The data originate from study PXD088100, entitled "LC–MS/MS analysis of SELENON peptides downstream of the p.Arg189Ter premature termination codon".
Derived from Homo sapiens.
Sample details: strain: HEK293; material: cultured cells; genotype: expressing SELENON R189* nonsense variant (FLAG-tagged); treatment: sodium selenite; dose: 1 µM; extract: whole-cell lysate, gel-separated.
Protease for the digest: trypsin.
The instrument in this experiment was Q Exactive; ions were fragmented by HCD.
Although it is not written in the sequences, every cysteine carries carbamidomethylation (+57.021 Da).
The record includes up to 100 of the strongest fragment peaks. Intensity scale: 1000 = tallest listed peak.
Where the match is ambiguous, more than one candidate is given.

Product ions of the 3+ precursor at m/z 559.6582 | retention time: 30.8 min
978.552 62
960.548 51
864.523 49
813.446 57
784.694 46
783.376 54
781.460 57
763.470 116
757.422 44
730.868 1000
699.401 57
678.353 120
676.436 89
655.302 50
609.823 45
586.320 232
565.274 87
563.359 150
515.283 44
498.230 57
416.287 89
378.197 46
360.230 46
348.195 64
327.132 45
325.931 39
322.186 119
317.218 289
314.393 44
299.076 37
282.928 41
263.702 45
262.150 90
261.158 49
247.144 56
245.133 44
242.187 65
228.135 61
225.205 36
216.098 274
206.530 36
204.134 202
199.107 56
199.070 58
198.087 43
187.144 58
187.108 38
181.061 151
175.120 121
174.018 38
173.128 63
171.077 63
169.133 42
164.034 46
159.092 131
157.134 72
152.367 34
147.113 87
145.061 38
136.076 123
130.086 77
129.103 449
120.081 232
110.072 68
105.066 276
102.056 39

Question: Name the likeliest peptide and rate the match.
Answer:
  LKESGAINTSLFVLGK (confidence 0.99)

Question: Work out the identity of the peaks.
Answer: 102.056: imm(E), 120.081: imm(F), 129.103: y1-H2O, 130.086: y1-NH3, 147.113: y1, 187.108: y2-NH3, 198.087: internal SGA-H2O, 204.134: y2, 216.098: internal SGA, 242.187: b2, 317.218: y3, 360.230: internal LFV, 416.287: y4, 515.283: b5, 563.359: y5, 586.320: b6, 676.436: y6, 699.401: b7, 757.422: b15-NH3(2+), 763.470: y7, 813.446: b8, 864.523: y8, 960.548: y9-H2O

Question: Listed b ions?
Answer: b2, b5, b6, b7 and b8.

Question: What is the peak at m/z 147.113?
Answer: The peak at m/z 147.113 is assigned to y1, which represents the last residue (K), charge 1+.

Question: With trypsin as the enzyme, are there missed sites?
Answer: After K2; 1 in total.